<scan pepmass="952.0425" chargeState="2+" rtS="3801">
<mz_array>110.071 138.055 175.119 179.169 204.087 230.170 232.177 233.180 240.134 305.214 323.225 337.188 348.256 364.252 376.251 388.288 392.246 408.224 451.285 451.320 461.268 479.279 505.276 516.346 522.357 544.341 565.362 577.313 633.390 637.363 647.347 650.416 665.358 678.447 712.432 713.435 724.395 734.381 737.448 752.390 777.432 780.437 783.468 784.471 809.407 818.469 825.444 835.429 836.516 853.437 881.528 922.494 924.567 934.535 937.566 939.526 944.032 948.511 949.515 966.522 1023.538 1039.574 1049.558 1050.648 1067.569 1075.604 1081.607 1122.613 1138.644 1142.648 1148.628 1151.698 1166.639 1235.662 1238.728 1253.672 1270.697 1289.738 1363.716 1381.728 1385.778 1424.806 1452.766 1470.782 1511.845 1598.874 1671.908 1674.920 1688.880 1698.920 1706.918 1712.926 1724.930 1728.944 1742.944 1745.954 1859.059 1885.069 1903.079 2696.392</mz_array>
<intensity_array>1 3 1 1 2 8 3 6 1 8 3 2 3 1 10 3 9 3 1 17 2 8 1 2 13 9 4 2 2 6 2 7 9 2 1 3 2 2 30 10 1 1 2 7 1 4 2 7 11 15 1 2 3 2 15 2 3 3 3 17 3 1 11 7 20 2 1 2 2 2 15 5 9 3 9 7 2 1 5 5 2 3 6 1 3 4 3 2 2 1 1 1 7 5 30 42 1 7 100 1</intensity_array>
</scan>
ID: [+304.2071]-SSWSTLTVSQAK[+304.2071]
Match confidence: 99%
Precursor error: -0.2 ppm
Neutral mass: 1902.070 Da
Peak identities: 305.214: cleaved tag, 364.252: a1, 392.246: b1, 451.285: a2, 451.320: y1, 461.268: b2-H2O, 479.279: b2, 522.357: y2, 633.390: y3-NH3, 637.363: a3, 647.347: b3-H2O, 650.416: y3, 665.358: b3, 724.395: a4, 734.381: b4-H2O, 737.448: y4, 752.390: b4, 825.444: a5, 835.429: b5-H2O, 836.516: y5, 853.437: b5, 937.566: y6, 948.511: b6-H2O, 949.515: b6-H2O isotope, 966.522: b6, 1039.574: a7, 1049.558: b7-H2O, 1050.648: y7, 1067.569: b7, 1138.644: a8, 1148.628: b8-H2O, 1151.698: y8, 1166.639: b8, 1235.662: b9-H2O, 1238.728: y9, 1253.672: b9, 1363.716: b10-H2O, 1381.728: b10, 1424.806: y10, 1452.766: b11, 1511.845: y11, 1903.079: prec

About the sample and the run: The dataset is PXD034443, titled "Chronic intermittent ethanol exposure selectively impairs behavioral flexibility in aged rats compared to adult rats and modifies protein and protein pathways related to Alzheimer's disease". Sample from Rattus norvegicus. Conditions of this sample: material: hippocampus; time: aged (70 weeks old at start); tmt mix: ethanol gavage and water gavage rats; fraction: 14. Enzyme used for proteolysis: trypsin. What were the spectra measured on? Q Exactive HF.